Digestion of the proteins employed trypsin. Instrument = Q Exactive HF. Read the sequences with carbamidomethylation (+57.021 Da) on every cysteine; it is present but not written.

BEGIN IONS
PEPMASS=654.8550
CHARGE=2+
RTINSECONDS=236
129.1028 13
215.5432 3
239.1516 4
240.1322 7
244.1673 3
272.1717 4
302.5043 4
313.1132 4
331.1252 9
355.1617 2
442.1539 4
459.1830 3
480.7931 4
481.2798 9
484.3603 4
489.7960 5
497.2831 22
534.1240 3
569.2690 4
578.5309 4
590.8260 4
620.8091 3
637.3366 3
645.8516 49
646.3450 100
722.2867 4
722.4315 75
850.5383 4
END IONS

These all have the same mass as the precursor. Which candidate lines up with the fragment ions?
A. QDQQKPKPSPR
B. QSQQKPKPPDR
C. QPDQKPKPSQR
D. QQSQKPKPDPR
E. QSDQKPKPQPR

Final answer: E, QSDQKPKPQPR. Totals of matched b and y ions: 2 for A, 1 for B, 1 for C, 2 for D and 7 for E.

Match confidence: 99%
Labelled peaks: {"y2": 272.1717, "y4": 497.2831, "y6": 722.4315, "y8^2": 489.7960, "y10^2": 590.8260, "b3": 331.1252, "b4": 459.1830, "y8-NH3^2": 481.2798, "b3-H2O": 313.1132, "b4-NH3": 442.1539, "b5-H2O": 569.2690, "prec-H2O^2": 645.8516, "prec-NH3^2": 646.3450}